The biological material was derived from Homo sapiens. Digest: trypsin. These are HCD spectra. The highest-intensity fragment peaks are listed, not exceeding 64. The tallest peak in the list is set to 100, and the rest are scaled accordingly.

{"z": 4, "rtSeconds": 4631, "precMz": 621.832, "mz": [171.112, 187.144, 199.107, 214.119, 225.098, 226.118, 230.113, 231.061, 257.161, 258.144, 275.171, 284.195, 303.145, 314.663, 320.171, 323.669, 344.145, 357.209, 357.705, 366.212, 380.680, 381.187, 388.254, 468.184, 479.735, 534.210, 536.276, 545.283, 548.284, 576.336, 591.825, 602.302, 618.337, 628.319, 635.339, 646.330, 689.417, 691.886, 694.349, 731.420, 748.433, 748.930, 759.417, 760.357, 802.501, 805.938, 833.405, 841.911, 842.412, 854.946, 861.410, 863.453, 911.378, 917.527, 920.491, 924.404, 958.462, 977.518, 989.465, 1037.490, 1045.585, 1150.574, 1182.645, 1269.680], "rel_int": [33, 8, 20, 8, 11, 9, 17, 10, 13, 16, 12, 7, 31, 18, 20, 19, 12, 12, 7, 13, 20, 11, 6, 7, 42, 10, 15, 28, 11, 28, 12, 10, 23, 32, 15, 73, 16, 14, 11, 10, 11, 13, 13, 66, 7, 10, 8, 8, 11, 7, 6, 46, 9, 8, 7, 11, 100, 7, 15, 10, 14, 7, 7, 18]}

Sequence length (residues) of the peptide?
21 residues.

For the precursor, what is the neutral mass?
Evaluating 4 × (m/z − 1.00728) gives 2483.299 Da.

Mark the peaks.
275.171,y2 +QK
388.254,y3 +I
576.336,y5 +ST
689.417,y6 +L
802.501,y7 +I
917.527,y8 +D
1045.585,y9 +Q
1182.645,y10 +H
591.825,y10²⁺
1269.680,y11 +S
635.339,y11²⁺
691.886,y12²⁺ +I
748.433,y13²⁺ +L
805.938,y14²⁺ +D
863.453,y15²⁺ +N(+0.98)
320.171,b2 +YR
545.283,b4 +PQ
646.330,b5 +T
323.669,b5²⁺
759.417,b6 +L
989.465,b8 +N(+0.98)D
841.911,b14²⁺
257.161,y2-H2O
258.144,y2-NH3
854.946,y15-NH3²⁺
303.145,b2-NH3
628.319,b5-H2O
314.663,b5-H2O²⁺
833.405,b14-NH3²⁺
618.337,a5
731.420,a6
225.098,internal-SH
226.118,internal-PQ
230.113,internal-QT
231.061,internal-N(+0.98)D
344.145,internal-LN(+0.98)D
468.184,internal-SHQD
748.930,y13²⁺ iso1
842.412,b14²⁺ iso1

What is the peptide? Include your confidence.
YRPQTLN(+0.98)DLISHQDILSTIQK
Estimated probability: 99%

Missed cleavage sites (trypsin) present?
There are none.

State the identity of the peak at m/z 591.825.
The ion y10²⁺ accounts for m/z 591.825: the last 10 residues (HQDILSTIQK), charge 2+.

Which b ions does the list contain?
b2, b4, b5, b6, b8 and b14.